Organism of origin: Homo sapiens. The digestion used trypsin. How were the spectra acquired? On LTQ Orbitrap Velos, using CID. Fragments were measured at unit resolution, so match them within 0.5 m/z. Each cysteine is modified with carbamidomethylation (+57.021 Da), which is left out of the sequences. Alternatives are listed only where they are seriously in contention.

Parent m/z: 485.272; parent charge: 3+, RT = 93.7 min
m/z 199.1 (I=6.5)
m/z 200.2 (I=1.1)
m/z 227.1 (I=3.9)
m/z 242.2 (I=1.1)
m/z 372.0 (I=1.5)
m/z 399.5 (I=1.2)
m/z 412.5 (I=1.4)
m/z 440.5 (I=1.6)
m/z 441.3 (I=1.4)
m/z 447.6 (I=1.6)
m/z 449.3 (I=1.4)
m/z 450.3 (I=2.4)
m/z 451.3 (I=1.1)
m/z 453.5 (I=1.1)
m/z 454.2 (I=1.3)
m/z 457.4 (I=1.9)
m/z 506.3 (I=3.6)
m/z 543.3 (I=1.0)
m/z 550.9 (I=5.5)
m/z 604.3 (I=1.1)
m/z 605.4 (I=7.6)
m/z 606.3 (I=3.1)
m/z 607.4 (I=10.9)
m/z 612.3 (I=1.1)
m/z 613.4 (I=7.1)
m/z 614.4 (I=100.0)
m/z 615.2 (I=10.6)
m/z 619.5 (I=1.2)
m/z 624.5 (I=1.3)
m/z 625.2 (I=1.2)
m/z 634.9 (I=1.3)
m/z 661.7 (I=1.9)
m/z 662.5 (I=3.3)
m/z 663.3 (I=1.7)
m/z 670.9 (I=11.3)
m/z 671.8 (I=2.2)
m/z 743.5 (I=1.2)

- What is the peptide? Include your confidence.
  LISEMHSFIQIK[+8.0142]
Reliability: 0.99

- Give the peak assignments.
  - y10^2+, 614.4
- y11^2+, 670.9
- y10-H2O^2+, 605.4
- b2, 227.1
- y8^2+, 506.3